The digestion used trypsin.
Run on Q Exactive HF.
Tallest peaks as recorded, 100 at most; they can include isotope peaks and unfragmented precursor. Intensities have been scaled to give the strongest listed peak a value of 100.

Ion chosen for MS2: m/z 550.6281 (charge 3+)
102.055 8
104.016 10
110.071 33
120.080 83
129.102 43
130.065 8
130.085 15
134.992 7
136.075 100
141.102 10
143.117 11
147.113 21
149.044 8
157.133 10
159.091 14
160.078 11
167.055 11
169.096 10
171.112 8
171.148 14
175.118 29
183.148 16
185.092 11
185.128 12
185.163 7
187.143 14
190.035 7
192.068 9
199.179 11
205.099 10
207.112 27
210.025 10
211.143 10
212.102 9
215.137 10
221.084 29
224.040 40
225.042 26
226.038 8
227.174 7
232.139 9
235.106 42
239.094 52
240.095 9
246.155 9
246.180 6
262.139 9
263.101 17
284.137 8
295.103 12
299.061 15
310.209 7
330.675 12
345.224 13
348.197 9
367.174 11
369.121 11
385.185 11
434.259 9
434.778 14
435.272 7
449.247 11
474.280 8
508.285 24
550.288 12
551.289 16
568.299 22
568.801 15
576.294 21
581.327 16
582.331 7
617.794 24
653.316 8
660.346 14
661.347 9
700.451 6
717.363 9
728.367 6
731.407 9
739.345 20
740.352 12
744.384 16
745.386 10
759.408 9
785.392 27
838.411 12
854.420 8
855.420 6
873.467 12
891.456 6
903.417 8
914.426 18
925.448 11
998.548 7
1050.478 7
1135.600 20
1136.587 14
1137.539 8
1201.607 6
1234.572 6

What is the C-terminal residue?
Lysine, i.e. K.

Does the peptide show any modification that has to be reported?
Negative.

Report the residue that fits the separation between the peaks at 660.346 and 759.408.
It works out to 99.062, which fits valine (V) (residue mass 99.068).

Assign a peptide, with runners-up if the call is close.
TPIHPNVFYFSTVK
Match probability: 99%

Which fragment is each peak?
147.11 y(1) +K; 246.18 y(2) +V; 434.26 y(4) +ST; 581.33 y(5) +F; 744.38 y(6) +Y; 891.46 y(7) +F; 1201.61 y(10) +PNV; 449.25 b(4); 660.35 b(6) +PN; 330.68 b(6)++; 759.41 b(7) +V; 129.10 y(1)-H2O; 130.09 y(1)-NH3; 171.11 a(2); 110.07 Imm-H; 120.08 Imm-F; 136.08 Imm-Y; 582.33 y(5) isotope; 661.35 b(6) isotope; 745.39 y(6) isotope

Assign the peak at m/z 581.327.
At m/z 581.327 the ion is y(5), which denotes the last 5 residues (FSTVK), charge 1+.

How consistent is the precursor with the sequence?
Calculation gives m/z 550.6277, hence an error of +0.7 ppm.

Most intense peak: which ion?
The annotation at m/z 136.075 is Imm-Y, which stands for the immonium ion of tyrosine.